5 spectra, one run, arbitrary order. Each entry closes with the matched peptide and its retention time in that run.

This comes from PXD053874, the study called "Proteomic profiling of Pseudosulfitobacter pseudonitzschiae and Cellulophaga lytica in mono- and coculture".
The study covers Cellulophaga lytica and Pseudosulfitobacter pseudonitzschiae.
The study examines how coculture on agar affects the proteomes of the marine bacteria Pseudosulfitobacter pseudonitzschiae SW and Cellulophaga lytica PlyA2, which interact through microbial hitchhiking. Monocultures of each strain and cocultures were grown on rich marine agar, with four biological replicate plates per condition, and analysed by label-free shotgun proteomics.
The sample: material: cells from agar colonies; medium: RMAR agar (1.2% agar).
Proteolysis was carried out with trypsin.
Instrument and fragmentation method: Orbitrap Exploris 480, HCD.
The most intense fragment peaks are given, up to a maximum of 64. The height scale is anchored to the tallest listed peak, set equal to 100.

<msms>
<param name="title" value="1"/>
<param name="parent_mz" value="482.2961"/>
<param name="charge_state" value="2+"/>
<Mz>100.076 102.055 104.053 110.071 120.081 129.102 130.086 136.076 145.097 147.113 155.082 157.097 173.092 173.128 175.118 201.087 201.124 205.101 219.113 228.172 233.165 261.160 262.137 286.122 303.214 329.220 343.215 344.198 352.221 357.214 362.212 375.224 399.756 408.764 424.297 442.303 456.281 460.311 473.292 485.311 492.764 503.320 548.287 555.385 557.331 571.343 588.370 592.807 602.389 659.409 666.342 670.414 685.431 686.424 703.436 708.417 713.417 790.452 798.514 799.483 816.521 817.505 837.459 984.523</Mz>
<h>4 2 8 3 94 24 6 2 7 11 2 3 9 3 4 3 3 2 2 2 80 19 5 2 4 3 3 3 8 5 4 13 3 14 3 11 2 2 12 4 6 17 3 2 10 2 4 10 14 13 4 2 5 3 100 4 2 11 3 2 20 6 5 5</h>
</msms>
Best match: FLTVKLDK [probable, 90%]
Ions assigned: imm F = 120.08 | y1-H2O = 129.10 | y1-NH3 = 130.09 | y1 = 147.11 | int. TV-CO = 173.13 | int. TV = 201.12 | int. VK = 228.17 | a2 = 233.17 | b2 = 261.16 | y2 = 262.14 | int. TVK = 329.22 | b6-NH3++ = 343.22 | b3-H2O = 344.20 | y6++ = 352.22 | y3-H2O = 357.21 | b3 = 362.21 | y3 = 375.22 | y7-H2O++ = 399.76 | y7++ = 408.76 | int. LTVK = 442.30 | int. VKLD = 456.28 | parent-H2O++ = 473.29 | y4-H2O = 485.31 | y4 = 503.32 | y5 = 602.39 | b6-NH3 = 685.43 | y6 = 703.44 | y7-H2O = 798.51 | y7 = 816.52
Further peaks fit a co-eluting peptide: ATMAQSLIK/2 at m/z 481.77, with b2 = 173.09 | y4 = 460.31 | y5 = 588.37 | y6 = 659.41 | y7 = 790.45
Eluted at 23.0 min

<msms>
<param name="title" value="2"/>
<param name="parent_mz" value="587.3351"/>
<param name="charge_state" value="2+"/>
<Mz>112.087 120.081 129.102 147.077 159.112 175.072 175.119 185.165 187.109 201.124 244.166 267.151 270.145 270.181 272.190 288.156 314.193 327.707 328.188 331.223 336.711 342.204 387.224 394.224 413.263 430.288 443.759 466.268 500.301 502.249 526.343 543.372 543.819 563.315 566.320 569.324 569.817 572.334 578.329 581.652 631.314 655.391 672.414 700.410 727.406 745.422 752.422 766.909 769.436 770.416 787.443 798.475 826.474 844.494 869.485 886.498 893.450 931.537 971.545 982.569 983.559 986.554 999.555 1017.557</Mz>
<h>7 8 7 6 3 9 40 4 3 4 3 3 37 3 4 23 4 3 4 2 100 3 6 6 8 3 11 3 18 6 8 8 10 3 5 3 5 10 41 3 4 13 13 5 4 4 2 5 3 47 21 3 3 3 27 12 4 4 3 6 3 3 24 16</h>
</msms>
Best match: SSLVDELVRR [secure, 99%]
Ions assigned: imm R-NH3 = 112.09 | a2 = 147.08 | b2 = 175.07 | y1 = 175.12 | int. SL = 201.12 | b3-H2O = 270.15 | b3 = 288.16 | y2-NH3 = 314.19 | y5-H2O++ = 327.71 | int. LVD = 328.19 | y2 = 331.22 | y5++ = 336.71 | int. ELV = 342.20 | b4 = 387.22 | y6++ = 394.22 | y3-NH3 = 413.26 | y3 = 430.29 | y7++ = 443.76 | y8++ = 500.30 | b5 = 502.25 | y4-NH3 = 526.34 | y4 = 543.37 | y9++ = 543.82 | parent-H2O++ = 578.33 | y5-NH3 = 655.39 | y5 = 672.41 | y6-H2O = 769.44 | y6-NH3 = 770.42 | y6 = 787.44 | y7-NH3 = 869.49 | y8-NH3 = 982.57 | b9 = 999.56
Eluted at 28.6 min

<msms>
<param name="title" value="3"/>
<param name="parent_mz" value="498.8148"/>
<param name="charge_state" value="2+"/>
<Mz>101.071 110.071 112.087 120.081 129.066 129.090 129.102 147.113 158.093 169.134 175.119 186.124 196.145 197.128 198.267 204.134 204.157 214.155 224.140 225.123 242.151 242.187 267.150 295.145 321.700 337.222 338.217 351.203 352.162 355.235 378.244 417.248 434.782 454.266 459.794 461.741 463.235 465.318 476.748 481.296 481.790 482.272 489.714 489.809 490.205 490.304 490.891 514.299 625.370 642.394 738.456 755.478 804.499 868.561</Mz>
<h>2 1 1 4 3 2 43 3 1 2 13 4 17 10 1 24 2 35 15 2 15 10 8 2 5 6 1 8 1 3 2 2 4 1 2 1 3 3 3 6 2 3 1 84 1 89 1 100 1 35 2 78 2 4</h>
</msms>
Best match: QILKPLER [secure, 99%]
Ions assigned: a1 = 101.07 | imm R-NH3 = 112.09 | y1-NH3 = 158.09 | y1 = 175.12 | a2 = 214.16 | b2-H2O = 224.14 | b2-NH3 = 225.12 | b2 = 242.15 | int. LK = 242.19 | y5++ = 321.70 | b3-H2O = 337.22 | b3 = 355.24 | y6++ = 378.24 | y3 = 417.25 | y7++ = 434.78 | b4-H2O = 465.32 | parent-H2O++ = 489.81 | parent-NH3++ = 490.30 | y4 = 514.30 | y5-NH3 = 625.37 | y5 = 642.39 | y6-NH3 = 738.46 | y6 = 755.48 | b7-H2O = 804.50 | y7 = 868.56
Eluted at 16.9 min

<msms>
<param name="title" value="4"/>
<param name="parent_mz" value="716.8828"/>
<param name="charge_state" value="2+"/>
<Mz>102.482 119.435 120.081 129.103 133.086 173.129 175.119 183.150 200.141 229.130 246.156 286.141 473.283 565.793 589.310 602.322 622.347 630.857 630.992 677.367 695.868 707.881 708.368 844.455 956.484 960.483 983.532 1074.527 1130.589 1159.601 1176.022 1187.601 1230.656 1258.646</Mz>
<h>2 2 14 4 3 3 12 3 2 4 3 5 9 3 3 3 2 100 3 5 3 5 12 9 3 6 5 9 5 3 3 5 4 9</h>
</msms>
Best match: GDLFRELENLAR [secure, 99%]
Ions assigned: imm F = 120.08 | y1 = 175.12 | y2-NH3 = 229.13 | y2 = 246.16 | b3 = 286.14 | y4 = 473.28 | b5 = 589.31 | y5 = 602.32 | y10-NH3++ = 622.35 | y10++ = 630.86 | parent-H2O++ = 707.88 | parent-NH3++ = 708.37 | y7 = 844.46 | b8 = 960.48 | y8-NH3 = 983.53 | b9 = 1074.53 | y9-NH3 = 1130.59 | b10 = 1187.60 | a11 = 1230.66 | b11 = 1258.65
Eluted at 42.0 min

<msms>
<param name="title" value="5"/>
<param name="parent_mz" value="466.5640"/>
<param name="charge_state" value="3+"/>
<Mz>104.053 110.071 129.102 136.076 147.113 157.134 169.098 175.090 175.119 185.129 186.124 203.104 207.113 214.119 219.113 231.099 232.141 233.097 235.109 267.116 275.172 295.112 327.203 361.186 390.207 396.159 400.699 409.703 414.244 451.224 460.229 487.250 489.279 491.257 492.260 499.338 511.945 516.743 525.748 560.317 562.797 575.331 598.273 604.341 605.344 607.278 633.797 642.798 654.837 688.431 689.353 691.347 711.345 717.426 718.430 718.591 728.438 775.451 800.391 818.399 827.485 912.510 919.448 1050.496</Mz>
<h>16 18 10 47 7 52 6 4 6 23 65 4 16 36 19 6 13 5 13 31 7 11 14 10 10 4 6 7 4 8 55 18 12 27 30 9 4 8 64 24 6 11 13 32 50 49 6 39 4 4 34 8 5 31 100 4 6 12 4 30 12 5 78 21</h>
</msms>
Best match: LAYMTEEAKEGR [secure, 99%]
Ions assigned: imm M = 104.05 | imm Y = 136.08 | a2 = 157.13 | y1 = 175.12 | b2 = 185.13 | int. TE-CO = 203.10 | int. AY-CO = 207.11 | int. TE = 231.10 | y2 = 232.14 | int. MT = 233.10 | int. AY = 235.11 | int. YM-CO = 267.12 | int. YM = 295.11 | y3 = 361.19 | int. YMT = 396.16 | y7-H2O++ = 400.70 | y7++ = 409.70 | y8-H2O++ = 451.22 | y8++ = 460.23 | y4 = 489.28 | y9-H2O++ = 516.74 | y9++ = 525.75 | y5 = 560.32 | y10-H2O++ = 598.27 | y10++ = 607.28 | y11-H2O++ = 633.80 | y11++ = 642.80 | y6 = 689.35 | y7-H2O = 800.39 | y7 = 818.40 | y8 = 919.45 | y9 = 1050.50
Further peaks fit a co-eluting peptide: RTFGIISHPDAGK/3 at m/z 466.92, with y1 = 147.11 | y3 = 275.17 | y5 = 487.25 | b5 = 575.33 | y7 = 711.35 | b7 = 775.45 | b8 = 912.51
Eluted at 16.0 min